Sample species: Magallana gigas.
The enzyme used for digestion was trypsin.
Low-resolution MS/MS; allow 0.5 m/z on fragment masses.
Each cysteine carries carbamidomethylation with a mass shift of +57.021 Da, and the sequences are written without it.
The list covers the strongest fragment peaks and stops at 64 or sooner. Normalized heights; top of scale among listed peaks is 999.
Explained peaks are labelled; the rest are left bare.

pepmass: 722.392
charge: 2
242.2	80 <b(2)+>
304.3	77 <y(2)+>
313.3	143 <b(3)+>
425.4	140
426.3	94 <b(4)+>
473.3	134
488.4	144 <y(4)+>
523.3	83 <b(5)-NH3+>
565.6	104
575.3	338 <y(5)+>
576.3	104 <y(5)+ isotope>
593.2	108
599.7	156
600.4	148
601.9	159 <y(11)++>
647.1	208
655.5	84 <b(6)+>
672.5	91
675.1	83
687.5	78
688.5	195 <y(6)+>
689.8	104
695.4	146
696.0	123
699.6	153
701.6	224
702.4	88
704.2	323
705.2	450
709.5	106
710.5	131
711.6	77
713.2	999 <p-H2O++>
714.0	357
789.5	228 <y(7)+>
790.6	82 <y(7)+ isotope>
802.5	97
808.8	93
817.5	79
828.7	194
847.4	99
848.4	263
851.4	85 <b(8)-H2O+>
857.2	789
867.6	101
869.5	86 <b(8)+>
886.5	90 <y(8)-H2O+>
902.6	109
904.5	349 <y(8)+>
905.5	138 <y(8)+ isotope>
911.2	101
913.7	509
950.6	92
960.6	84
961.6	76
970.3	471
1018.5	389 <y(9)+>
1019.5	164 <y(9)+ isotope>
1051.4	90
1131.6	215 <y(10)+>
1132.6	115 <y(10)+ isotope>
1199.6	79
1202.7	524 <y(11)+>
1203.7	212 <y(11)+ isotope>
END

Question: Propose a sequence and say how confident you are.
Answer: LQALNDTLSAIER, 99%

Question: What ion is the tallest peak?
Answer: At m/z 713.2: p-H2O++, corresponding to the whole peptide after loss of water.